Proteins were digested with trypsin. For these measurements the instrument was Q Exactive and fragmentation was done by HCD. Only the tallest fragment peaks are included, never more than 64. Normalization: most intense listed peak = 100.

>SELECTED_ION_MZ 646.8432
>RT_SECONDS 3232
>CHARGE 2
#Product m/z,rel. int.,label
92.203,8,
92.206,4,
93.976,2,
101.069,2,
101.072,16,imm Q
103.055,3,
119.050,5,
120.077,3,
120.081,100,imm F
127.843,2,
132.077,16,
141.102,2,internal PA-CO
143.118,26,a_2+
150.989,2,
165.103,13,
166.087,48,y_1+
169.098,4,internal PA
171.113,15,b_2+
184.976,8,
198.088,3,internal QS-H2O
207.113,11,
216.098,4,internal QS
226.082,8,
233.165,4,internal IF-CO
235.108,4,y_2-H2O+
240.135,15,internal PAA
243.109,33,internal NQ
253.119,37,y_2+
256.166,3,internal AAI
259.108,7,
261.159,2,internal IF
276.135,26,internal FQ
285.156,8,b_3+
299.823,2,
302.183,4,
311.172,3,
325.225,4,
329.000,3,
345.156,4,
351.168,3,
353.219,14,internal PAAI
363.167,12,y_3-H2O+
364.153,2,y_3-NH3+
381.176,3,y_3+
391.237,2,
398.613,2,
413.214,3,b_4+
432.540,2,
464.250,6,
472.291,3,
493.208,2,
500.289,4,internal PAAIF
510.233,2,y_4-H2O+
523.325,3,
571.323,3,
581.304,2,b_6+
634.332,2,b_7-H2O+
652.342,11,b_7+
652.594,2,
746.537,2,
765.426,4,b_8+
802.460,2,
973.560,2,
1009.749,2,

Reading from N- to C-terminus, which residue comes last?
Phenylalanine, symbol F.

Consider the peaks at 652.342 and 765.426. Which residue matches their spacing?
Observed difference: 113.084. Matching residue: leucine or isoleucine (L/I). Residue mass: 113.084.

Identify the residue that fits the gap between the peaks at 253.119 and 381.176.
The two peaks differ by 128.057; this matches glutamine (Q), residue mass 128.059.

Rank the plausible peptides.
AVNQPAAIFQSF
Est. probability: 99%